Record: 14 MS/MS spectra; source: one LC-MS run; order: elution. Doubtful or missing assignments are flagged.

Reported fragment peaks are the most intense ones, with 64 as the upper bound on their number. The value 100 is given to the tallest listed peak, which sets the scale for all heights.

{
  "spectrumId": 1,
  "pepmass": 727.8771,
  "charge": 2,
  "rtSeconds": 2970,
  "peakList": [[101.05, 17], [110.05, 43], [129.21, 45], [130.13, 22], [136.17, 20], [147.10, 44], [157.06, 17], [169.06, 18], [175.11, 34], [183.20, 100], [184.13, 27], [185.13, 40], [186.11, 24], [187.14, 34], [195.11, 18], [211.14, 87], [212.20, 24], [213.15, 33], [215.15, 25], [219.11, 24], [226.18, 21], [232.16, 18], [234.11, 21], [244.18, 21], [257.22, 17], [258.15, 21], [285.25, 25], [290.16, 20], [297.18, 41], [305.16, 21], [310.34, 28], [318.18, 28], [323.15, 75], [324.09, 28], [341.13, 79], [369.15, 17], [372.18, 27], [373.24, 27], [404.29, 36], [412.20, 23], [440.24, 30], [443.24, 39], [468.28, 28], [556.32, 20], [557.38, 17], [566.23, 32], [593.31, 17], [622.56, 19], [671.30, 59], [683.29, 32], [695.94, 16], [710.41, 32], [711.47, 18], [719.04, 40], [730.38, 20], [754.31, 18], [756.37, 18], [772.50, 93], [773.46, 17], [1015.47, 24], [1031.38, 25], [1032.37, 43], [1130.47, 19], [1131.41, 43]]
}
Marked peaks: 147.10 is y1, 234.11 is y2, 305.16 is y3, 404.29 is y4, 772.50 is y8, 1015.47 is y10, 213.15 is b2, 341.13 is b3, 440.24 is b4, 683.29 is b6, 129.21 is y1-18, 195.11 is b2-18, 323.15 is b3-18, 185.13 is a2, 412.20 is a4, 719.04 is precursor-18^2, 773.46 is y8 iso1
Assignment: (pyro)-QTQVNEPGTIVASK (99%)
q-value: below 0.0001
Precursor neutral mass: 1453.740 Da

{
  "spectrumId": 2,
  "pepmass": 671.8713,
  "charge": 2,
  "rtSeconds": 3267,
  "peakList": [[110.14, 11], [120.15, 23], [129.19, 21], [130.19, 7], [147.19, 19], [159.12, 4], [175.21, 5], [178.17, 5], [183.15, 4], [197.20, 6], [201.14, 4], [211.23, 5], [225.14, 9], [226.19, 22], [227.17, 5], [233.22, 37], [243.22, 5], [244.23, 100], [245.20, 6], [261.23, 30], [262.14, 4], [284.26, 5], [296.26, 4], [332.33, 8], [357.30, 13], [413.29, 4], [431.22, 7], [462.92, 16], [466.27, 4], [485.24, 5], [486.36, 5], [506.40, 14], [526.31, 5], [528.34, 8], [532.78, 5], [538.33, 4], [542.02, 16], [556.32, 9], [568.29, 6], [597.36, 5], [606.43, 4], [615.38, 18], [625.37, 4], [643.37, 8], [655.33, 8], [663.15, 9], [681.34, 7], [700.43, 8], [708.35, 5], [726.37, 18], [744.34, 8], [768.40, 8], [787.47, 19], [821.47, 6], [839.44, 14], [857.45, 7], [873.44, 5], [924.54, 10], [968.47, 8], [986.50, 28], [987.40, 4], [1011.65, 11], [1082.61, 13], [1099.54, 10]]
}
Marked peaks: 147.19 is y1, 244.23 is y2, 357.30 is y3, 486.36 is y4, 700.43 is y6, 787.47 is y7, 924.54 is y8, 462.92 is y8^2, 1011.65 is y9, 506.40 is y9^2, 1082.61 is y10, 542.02 is y10^2, 261.23 is b2, 332.33 is b3, 556.32 is b5, 643.37 is b6, 744.34 is b7, 857.45 is b8, 986.50 is b9, 1099.54 is b10, 129.19 is y1-18, 226.19 is y2-18, 243.22 is b2-18, 538.33 is b5-18, 625.37 is b6-18, 726.37 is b7-18, 839.44 is b8-18, 968.47 is b9-18, 233.22 is a2, 528.34 is a5, 615.38 is y11^2 or a6, 663.15 is precursor-18^2, 110.14 is H immonium, 120.15 is F immonium, 987.40 is b9 iso1
Assignment: LFASHSTIELPK (99%)
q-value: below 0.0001
Precursor neutral mass: 1341.728 Da

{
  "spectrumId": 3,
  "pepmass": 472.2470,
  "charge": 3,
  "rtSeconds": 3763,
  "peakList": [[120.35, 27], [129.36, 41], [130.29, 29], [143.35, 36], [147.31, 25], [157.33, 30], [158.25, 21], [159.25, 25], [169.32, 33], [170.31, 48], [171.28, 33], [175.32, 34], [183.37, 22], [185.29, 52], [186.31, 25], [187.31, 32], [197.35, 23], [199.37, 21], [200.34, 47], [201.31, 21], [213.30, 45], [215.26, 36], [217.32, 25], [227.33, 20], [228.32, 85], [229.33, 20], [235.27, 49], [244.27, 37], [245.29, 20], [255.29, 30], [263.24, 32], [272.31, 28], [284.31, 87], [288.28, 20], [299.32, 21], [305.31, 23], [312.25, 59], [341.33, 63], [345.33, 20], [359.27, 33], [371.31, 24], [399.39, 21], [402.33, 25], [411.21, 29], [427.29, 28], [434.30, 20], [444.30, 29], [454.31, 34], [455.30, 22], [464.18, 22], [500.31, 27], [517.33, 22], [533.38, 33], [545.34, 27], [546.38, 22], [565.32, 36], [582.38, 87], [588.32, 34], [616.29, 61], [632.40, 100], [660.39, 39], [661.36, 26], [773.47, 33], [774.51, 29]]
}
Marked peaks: 175.32 is y1, 399.39 is y3, 500.31 is y4, 616.29 is y11^2, 185.29 is b2, 411.21 is b4-18 or y11^3
Assignment: ALPFGMNALTHSR (80%)
Precursor neutral mass: 1413.719 Da

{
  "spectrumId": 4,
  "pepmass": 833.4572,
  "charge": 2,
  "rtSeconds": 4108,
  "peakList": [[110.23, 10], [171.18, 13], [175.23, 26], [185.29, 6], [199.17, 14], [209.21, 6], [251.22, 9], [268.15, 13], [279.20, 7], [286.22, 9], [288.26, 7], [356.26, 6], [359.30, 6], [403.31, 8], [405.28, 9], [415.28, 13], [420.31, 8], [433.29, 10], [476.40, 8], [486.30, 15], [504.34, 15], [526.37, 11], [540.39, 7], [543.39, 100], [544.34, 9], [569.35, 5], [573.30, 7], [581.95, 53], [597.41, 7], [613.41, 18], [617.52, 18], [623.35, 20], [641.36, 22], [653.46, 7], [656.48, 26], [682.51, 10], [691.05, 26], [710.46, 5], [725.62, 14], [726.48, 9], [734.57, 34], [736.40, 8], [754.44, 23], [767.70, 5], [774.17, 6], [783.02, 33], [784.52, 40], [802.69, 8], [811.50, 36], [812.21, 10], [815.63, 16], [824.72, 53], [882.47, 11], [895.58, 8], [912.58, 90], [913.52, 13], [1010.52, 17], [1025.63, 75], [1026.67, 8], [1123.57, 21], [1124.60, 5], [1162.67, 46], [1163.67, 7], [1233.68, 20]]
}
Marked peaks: 175.23 is y1, 288.26 is y2, 359.30 is y3, 543.39 is y5, 656.48 is y6, 784.52 is y7, 912.58 is y8, 1025.63 is y9, 1162.67 is y10, 581.95 is y10^2, 1233.68 is y11, 617.52 is y11^2, 691.05 is y12^2, 734.57 is y13^2, 783.02 is y14^2, 199.17 is b2, 286.22 is b3, 433.29 is b4, 504.34 is b5, 641.36 is b6, 754.44 is b7, 882.47 is b8, 1010.52 is b9, 1123.57 is b10, 526.37 is y5-17, 895.58 is y8-17, 725.62 is y13-18^2, 774.17 is y14-18^2, 268.15 is b3-18, 415.28 is b4-18, 486.30 is b5-18, 623.35 is b6-18, 736.40 is b7-18, 171.18 is a2, 405.28 is a4, 476.40 is a5, 613.41 is a6, 824.72 is precursor-18^2, 110.23 is H immonium, 544.34 is y5 iso1, 913.52 is y8 iso1, 1026.67 is y9 iso1, 1124.60 is b10 iso1, 1163.67 is y10 iso1
Assignment: TPSFAHLQQIPSAIR (99%)
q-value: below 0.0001
Precursor neutral mass: 1664.900 Da

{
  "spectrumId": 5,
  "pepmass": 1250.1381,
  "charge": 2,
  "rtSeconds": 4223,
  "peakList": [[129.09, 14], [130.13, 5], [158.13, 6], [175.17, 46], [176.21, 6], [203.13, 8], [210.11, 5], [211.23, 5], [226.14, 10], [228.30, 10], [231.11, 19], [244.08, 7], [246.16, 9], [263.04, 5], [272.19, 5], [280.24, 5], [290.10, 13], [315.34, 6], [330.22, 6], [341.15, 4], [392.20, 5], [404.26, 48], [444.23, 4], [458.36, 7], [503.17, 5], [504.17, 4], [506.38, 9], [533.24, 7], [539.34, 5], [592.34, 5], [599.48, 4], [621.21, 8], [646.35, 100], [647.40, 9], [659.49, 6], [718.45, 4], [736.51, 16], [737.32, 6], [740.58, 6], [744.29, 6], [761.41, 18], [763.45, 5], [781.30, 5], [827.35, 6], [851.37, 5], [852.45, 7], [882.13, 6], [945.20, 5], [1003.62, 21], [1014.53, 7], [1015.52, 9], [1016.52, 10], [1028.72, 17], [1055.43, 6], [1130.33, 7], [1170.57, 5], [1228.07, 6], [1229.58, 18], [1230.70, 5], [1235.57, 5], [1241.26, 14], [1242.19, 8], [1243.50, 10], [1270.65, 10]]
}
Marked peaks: 175.17 is y1, 246.16 is y2, 404.26 is y4, 533.24 is y5, 646.35 is y6, 761.41 is y7, 1003.62 is y9, 1229.58 is y11, 1028.72 is y19^2, 444.23 is b4, 1270.65 is b12, 158.13 is y1-17, 210.11 is b2-18, 211.23 is b2-17, 539.34 is b5-18, 228.30 is b2 or y2-18, 1241.26 is precursor-18^2, 647.40 is y6 iso1, 1230.70 is y11 iso1
Assignment: VQSELGQSLATRPELEDIEASAR (99%)
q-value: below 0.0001
Precursor neutral mass: 2498.262 Da

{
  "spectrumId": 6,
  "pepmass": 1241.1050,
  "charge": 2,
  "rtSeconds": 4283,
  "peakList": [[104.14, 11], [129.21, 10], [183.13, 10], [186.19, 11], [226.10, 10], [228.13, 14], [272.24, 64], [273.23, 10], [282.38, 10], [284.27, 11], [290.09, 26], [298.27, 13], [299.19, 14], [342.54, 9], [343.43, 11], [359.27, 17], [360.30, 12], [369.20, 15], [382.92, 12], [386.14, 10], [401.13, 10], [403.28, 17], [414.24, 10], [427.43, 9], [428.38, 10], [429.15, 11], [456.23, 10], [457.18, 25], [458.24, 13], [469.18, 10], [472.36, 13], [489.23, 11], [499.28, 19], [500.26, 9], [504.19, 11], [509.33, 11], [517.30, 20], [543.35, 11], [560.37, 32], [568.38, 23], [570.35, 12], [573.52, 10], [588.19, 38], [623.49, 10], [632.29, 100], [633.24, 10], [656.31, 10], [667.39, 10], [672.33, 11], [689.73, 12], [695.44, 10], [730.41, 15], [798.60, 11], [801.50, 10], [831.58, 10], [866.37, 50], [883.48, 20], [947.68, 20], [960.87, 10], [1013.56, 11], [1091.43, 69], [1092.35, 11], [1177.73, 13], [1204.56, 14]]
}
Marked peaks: 632.29 is y6, 866.37 is y8, 1091.43 is y10, 1204.56 is y11, 947.68 is y18^2, 290.09 is b3, 403.28 is b4, 517.30 is b5, 588.19 is b6, 186.19 is y2-18, 499.28 is b5-18, 667.39 is b7-18, 489.23 is a5, 104.14 is M immonium, 633.24 is y6 iso1, 1092.35 is y10 iso1
Assignment: ASMINAPLSSASFLPQPHPGNC(cam)GK (90%)
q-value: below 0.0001
Precursor neutral mass: 2480.195 Da

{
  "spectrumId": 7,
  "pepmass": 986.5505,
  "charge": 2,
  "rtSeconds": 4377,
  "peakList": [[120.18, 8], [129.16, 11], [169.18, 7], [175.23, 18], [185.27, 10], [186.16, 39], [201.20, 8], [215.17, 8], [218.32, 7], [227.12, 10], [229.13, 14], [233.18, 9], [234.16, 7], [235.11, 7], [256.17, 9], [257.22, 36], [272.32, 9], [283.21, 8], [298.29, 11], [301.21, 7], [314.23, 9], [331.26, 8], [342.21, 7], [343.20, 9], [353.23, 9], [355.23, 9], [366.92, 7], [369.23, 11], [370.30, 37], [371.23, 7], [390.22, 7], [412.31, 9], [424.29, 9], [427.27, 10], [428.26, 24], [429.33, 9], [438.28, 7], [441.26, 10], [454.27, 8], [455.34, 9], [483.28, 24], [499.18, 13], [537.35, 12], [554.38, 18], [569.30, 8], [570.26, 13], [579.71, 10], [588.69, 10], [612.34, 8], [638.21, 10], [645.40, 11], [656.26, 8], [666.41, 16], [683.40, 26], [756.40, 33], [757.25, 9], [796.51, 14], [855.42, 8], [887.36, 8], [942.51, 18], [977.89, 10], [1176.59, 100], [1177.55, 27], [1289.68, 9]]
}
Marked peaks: 175.23 is y1, 756.40 is y7, 855.42 is y8, 942.51 is y9, 1176.59 is y11, 1289.68 is y12, 645.40 is y12^2, 186.16 is b2, 257.22 is b3, 370.30 is b4, 483.28 is b5, 554.38 is b6, 683.40 is b7, 796.51 is b8, 169.18 is b2-17, 353.23 is b4-17, 537.35 is b6-17, 666.41 is b7-17, 229.13 is a3, 342.21 is a4, 455.34 is a5, 977.89 is precursor-18^2, 757.25 is y7 iso1, 1177.55 is y11 iso1
Assignment: NAALLAEIPHSVPAVTVNR (99%)
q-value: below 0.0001
Precursor neutral mass: 1971.086 Da

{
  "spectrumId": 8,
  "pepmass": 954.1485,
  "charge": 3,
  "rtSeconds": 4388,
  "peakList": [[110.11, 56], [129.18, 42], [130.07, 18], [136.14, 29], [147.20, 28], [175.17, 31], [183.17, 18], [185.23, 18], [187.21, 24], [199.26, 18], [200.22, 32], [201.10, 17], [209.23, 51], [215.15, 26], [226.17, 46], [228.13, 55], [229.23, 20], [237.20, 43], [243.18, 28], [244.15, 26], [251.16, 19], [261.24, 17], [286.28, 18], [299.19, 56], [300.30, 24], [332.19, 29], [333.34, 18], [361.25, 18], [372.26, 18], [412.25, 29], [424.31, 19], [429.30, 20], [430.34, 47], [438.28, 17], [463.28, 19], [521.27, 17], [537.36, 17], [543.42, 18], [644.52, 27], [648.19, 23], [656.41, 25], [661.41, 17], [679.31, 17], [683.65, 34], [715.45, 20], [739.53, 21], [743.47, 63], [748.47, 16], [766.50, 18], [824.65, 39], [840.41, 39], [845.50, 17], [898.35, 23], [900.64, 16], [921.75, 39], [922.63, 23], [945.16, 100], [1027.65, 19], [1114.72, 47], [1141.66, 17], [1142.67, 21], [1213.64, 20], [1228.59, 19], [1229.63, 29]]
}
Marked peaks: 175.17 is y1, 430.34 is y4, 543.42 is y5, 656.41 is y6, 1027.65 is y9, 1114.72 is y10, 1213.64 is y11, 251.16 is b2, 644.52 is b5, 743.47 is b6, 372.26 is b6^2, 840.41 is b7, 824.65 is b14^2, 361.25 is b3-18, 1228.59 is b10-18, 1229.63 is b10-17, 715.45 is a6, 110.11 is H immonium, 136.14 is Y immonium
Assignment: HLQQHVPQYDSGQEVSENQLLAALR (99%)
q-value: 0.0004
Precursor neutral mass: 2859.424 Da

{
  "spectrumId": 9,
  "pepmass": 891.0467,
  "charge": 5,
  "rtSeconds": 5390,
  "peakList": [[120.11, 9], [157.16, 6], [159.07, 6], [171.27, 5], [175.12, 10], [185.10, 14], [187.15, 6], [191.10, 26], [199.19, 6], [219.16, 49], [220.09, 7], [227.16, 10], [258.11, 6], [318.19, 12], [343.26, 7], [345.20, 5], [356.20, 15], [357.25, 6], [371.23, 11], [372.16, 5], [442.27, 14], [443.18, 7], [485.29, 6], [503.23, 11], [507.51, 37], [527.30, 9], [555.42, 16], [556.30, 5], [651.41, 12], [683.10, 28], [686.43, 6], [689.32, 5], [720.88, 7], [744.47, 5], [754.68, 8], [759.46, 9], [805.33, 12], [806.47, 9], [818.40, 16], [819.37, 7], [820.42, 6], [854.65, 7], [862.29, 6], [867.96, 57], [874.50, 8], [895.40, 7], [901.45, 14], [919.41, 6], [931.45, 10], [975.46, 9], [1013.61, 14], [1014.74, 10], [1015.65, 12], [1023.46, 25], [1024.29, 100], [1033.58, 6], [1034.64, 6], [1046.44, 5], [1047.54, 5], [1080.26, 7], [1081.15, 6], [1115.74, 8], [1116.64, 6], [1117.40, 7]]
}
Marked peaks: 175.12 is y1, 485.29 is y4, 1013.61 is y8, 507.51 is y8^2, 754.68 is y12^2, 854.65 is y14^2, 1023.46 is y17^2, 1080.26 is y18^2, 1115.74 is y19^2, 867.96 is y23^3, 901.45 is y24^3, 219.16 is b2, 318.19 is b3, 157.16 is y1-18, 371.23 is y3-17, 191.10 is a2, 120.11 is F immonium, 159.07 is W immonium, 1014.74 is y8 iso1
Assignment: AFVPEEFWEIDANTTTPSGEALPLQVTHQNDKPFRPVNR (90%)
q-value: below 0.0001
Precursor neutral mass: 4450.197 Da

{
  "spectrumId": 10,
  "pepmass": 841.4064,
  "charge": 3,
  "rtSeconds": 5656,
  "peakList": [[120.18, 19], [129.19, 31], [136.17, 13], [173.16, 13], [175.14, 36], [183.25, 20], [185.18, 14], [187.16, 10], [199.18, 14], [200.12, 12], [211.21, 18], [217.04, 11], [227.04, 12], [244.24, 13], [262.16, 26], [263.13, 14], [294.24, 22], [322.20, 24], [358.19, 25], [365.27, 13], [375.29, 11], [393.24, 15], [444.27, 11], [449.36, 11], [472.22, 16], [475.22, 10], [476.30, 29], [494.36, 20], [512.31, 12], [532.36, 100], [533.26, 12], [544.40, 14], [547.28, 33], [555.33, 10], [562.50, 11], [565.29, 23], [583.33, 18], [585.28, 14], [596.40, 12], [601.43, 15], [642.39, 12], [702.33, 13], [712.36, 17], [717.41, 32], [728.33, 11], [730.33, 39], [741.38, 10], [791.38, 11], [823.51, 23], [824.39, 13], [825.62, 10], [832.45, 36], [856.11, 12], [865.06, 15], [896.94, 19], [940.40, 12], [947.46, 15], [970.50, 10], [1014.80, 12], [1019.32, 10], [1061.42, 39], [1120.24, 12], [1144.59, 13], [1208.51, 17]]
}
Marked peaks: 175.14 is y1, 322.20 is y2, 532.36 is y4, 717.41 is y6, 832.45 is y7, 947.46 is y8, 1061.42 is y9, 1208.51 is y10, 896.94 is y15^2, 970.50 is y16^2, 227.04 is b2, 512.31 is b5, 583.33 is b6, 730.33 is b7, 940.40 is b9, 601.43 is b11^2, 642.39 is y5-18, 393.24 is b4-18, 494.36 is b5-18, 565.29 is b6-18, 712.36 is b7-18, 199.18 is a2, 555.33 is a6, 120.18 is F immonium, 533.26 is y4 iso1
Assignment: EPLATAFPLM(ox)NLM(ox)NDDGQPLFR (99%)
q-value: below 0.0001
Precursor neutral mass: 2521.197 Da

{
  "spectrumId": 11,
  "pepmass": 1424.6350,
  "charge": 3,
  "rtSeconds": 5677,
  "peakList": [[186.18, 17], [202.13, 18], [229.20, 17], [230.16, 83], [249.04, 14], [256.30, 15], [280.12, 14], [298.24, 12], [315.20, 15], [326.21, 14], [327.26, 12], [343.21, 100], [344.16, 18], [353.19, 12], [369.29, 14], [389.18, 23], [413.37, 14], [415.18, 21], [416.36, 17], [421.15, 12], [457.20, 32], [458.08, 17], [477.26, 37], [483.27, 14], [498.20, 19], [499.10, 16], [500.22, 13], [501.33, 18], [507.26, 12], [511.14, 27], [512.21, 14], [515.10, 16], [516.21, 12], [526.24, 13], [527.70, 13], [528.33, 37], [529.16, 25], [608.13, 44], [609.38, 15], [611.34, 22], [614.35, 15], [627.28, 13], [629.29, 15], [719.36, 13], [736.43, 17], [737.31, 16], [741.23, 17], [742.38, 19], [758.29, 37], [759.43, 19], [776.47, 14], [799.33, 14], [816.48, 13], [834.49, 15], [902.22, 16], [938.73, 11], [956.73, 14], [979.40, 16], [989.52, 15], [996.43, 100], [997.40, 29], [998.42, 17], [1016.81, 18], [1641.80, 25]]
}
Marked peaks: 477.26 is y4, 608.13 is y5, 736.43 is y6, 996.43 is y8, 627.28 is y11^2, 230.16 is b2, 343.21 is b3, 457.20 is b4, 528.33 is b5, 629.29 is b6, 776.47 is b7, 719.36 is y6-17, 979.40 is y8-17, 326.21 is b3-17, 511.14 is b5-17, 611.34 is b6-18, 758.29 is b7-18, 202.13 is a2, 315.20 is a3, 759.43 is b7-18 iso1, 997.40 is y8 iso1
Assignment: NDINATFGSAPSIDLYNNYHPEYFAFGGAEPYQMNESK (90%)
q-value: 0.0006
Precursor neutral mass: 4270.883 Da

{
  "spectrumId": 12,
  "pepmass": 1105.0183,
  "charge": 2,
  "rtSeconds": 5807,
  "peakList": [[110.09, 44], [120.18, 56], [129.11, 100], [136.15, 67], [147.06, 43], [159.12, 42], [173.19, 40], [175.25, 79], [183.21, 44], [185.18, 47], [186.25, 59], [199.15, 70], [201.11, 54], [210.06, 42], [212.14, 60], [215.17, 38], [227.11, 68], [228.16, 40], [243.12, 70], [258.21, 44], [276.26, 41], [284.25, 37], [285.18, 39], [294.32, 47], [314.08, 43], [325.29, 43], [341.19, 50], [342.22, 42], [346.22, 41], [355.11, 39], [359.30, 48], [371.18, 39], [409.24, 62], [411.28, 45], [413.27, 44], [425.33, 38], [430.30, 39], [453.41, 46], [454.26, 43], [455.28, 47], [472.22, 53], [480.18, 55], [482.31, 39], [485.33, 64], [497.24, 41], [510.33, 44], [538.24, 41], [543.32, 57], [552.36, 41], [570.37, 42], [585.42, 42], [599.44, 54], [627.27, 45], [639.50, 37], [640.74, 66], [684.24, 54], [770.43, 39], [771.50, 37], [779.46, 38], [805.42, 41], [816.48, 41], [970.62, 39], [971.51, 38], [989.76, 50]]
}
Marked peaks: 147.06 is y1, 294.32 is y2, 480.18 is y4, 627.27 is y5, 684.24 is y6, 129.11 is b2, 243.12 is b3, 215.17 is a3, 120.18 is F immonium, 136.15 is Y immonium
Assignment: GANFGYDNLVVDM(ox)LGFSVM(ox)K (90%)
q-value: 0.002
Precursor neutral mass: 2208.022 Da

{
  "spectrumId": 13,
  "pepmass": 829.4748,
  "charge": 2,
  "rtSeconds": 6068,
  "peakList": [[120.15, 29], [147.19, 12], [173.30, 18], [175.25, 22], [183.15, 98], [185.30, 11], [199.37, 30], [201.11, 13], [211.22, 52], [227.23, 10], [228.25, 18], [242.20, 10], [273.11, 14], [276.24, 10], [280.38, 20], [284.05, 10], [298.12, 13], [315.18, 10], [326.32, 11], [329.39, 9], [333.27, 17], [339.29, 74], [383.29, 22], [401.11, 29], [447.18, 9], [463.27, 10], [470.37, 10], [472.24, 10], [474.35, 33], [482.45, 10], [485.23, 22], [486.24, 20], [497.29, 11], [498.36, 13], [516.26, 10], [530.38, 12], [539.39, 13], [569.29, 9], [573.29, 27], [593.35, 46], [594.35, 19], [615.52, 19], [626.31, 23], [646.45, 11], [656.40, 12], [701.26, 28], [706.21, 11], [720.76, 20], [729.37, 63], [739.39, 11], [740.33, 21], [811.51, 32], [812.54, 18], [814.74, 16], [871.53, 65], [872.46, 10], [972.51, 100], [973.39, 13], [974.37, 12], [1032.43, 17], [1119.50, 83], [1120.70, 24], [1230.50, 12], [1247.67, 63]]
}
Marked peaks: 175.25 is y1, 474.35 is y3, 573.29 is y4, 701.26 is y5, 871.53 is y7, 972.51 is y8, 1119.50 is y9, 1247.67 is y10, 729.37 is y12^2, 201.11 is b2, 298.12 is b3, 539.39 is b5, 183.15 is b2-18, 173.30 is a2, 383.29 is a4, 120.15 is F immonium, 872.46 is y7 iso1, 973.39 is y8 iso1
Assignment: LSPIQFTGLQVWLR (99%)
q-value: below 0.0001
Precursor neutral mass: 1656.935 Da

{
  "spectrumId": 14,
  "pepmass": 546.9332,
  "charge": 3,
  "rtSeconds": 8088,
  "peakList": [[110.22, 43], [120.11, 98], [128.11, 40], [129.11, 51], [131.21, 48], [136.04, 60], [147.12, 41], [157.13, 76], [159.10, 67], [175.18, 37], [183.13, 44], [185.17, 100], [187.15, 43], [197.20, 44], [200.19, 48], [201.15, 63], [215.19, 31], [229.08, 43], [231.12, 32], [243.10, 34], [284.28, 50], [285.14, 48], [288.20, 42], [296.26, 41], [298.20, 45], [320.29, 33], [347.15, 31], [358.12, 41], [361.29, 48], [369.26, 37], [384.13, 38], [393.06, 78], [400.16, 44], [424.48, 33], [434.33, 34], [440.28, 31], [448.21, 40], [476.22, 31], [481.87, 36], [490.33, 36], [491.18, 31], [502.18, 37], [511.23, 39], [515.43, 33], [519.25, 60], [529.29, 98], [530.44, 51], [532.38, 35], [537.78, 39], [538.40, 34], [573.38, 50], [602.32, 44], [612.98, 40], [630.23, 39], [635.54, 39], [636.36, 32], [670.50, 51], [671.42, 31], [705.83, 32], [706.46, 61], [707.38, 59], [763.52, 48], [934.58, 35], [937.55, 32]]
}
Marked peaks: 175.18 is y1, 288.20 is y2, 602.32 is y5, 612.98 is y10^2, 670.50 is y11^2, 705.83 is y12^2, 763.52 is y13^2, 229.08 is b2, 519.25 is b9^2, 201.15 is a2, 110.22 is H immonium, 159.10 is W immonium
Assignment: LDADWEAHVNAELR (99%)
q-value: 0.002
Precursor neutral mass: 1637.778 Da

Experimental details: Source species: Salmonella phage SPN3US. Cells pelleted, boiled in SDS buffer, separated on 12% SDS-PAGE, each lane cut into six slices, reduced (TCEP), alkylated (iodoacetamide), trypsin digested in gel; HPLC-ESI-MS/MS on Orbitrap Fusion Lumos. Recorded for this sample: material: cells; medium: M9CA medium with glucose. Proteolysis was carried out with trypsin. Mass spectrometer used: Orbitrap Fusion Lumos. Fragment m/z values are accurate only to about 0.5.